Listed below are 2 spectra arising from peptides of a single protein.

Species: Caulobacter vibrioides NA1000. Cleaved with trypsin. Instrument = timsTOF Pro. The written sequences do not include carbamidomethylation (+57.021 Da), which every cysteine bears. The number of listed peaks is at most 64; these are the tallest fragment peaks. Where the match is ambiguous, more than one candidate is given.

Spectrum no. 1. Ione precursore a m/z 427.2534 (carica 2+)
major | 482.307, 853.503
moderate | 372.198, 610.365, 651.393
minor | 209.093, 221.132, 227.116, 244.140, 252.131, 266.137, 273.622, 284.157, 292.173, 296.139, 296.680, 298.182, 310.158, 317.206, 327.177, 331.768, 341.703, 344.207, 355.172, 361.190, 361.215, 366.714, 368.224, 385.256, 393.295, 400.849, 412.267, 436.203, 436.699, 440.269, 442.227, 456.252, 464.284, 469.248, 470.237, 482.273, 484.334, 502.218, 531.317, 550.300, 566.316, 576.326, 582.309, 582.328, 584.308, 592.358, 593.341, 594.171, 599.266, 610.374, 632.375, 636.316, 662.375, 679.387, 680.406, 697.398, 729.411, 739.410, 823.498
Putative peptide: SRQPPIR (99%)
Fragment assignments:
y3 +PIR	385.26
y4 +P	482.31
y5 +Q	610.37
b2 +SR	244.14
b3 +Q	372.20
b4 +P	469.25
b6 +PI	679.39
y3-NH3	368.22
y5-NH3	593.34
b2-NH3	227.12
b3-NH3	355.17
a3	344.21
a6	651.39
parent	853.50

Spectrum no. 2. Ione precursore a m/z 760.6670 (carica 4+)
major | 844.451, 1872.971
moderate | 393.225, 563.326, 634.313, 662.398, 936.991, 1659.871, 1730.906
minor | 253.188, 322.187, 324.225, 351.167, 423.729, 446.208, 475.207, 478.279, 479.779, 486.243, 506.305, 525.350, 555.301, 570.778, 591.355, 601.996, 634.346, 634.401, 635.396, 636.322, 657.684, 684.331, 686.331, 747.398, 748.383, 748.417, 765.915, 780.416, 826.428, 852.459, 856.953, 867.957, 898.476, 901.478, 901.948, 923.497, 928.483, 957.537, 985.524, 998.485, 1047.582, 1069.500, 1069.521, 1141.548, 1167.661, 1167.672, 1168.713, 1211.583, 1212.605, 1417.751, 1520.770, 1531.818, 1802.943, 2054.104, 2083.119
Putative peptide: IAHALGVPAGASKDEIEAAAPLIPIVTSGDR (99%)
Fragment assignments:
y6	634.31
y7 +I	747.40
y8 +P	844.45
y9 +I	957.54
y11 +PL	1167.67
b3 +IAH	322.19
b4 +A	393.23
b5 +L	506.31
b6 +G	563.33
b7 +V	662.40
b11++	479.78
b15	1417.75
b16++ +I	765.92
b17 +E	1659.87
b18 +A	1730.91
b19++ +A	901.48
b20 +A	1872.97
b20++	936.99
b21++ +P	985.52
b22 +L	2083.12
y17-NH3++	867.96
b18-H2O++	856.95
b20-NH3++	928.48
a7	634.40

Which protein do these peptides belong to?
Porphobilinogen deaminase (hemC, B8GXG1).

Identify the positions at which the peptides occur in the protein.
SRQPPIR (2-8), IAHALGVPAGASKDEIEAAAPLIPIVTSGDR (28-58).

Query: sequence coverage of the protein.
The protein has 322 residues and they cover 38 of them (12%).